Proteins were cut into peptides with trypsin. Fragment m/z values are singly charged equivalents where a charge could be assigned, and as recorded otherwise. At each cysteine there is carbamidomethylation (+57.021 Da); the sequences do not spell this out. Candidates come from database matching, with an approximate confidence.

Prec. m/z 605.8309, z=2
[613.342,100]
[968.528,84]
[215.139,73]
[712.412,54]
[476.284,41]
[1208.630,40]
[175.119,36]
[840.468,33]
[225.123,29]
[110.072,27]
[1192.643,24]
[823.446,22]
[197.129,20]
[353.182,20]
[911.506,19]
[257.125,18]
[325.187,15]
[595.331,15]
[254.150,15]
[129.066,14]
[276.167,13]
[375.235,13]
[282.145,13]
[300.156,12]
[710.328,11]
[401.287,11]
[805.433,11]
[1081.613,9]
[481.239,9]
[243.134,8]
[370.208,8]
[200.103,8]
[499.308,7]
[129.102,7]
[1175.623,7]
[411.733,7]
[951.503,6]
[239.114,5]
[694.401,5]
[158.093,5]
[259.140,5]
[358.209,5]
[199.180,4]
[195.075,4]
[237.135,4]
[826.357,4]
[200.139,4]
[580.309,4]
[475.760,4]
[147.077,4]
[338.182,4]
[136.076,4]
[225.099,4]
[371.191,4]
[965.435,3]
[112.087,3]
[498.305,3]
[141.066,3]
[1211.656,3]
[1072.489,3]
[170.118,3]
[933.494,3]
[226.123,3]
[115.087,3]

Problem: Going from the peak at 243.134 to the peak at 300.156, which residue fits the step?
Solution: The separation is 57.022, consistent with glycine (G) at residue mass 57.021.

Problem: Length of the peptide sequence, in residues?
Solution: 11 residues in total.

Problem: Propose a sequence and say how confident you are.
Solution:
1) ELGAQVHTVTR (99%)

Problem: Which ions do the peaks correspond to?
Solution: 110.072 -> imm H; 112.087 -> imm R-NH3; 129.066 -> internal GA; 158.093 -> y1-NH3; 175.119 -> y1; 200.103 -> internal AQ; 215.139 -> a2; 225.123 -> b2-H2O; 237.135 -> internal VH; 239.114 -> internal HT; 243.134 -> b2; 257.125 -> internal GAQ; 259.140 -> y2-NH3; 276.167 -> y2; 282.145 -> b3-H2O; 300.156 -> b3; 338.182 -> internal VHT; 353.182 -> b4-H2O; 358.209 -> y3-NH3; 370.208 -> internal LGAQ; 371.191 -> b4; 375.235 -> y3; 411.733 -> y7-H2O^2; 475.760 -> y9-H2O^2; 476.284 -> y4; 481.239 -> b5-H2O; 580.309 -> b6-H2O; 595.331 -> y5-H2O; 613.342 -> y5; 694.401 -> y6-H2O; 712.412 -> y6; 823.446 -> y7-NH3; 840.468 -> y7; 911.506 -> y8; 951.503 -> y9-NH3; 968.528 -> y9; 1081.613 -> y10

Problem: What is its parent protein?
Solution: RNA helicase (LOC118277106, A0A9R0EQ90, Spodoptera frugiperda), residues 254 to 264; it is shared, with other genes numbering 1.

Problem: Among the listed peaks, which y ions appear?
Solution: y1, y2, y3, y4, y5, y6, y7, y8, y9 and y10.

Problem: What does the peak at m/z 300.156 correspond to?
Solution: Peak at m/z 300.156, assigned b3: the first 3 residues (ELG), charge 1+.